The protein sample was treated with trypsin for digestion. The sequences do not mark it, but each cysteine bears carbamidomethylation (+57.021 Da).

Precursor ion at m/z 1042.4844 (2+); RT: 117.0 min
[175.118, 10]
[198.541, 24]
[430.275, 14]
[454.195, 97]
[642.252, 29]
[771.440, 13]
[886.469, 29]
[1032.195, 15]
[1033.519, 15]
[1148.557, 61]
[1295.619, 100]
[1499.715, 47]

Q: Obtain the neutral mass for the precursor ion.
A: M = (m/z − 1.00728) × 2 = 2082.954 Da.

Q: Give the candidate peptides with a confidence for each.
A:
1) (pyro)-QLNDMGFFDFDQNVAALR (99%)

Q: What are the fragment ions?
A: 175.118 is y1 | 430.275 is y4 | 454.195 is b4 | 642.252 is b6 | 771.440 is y7 | 886.469 is y8 | 1033.519 is y9 | 1148.557 is y10 | 1295.619 is y11 | 1499.715 is y13

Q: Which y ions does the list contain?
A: y1, y4, y7, y8, y9, y10, y11 and y13.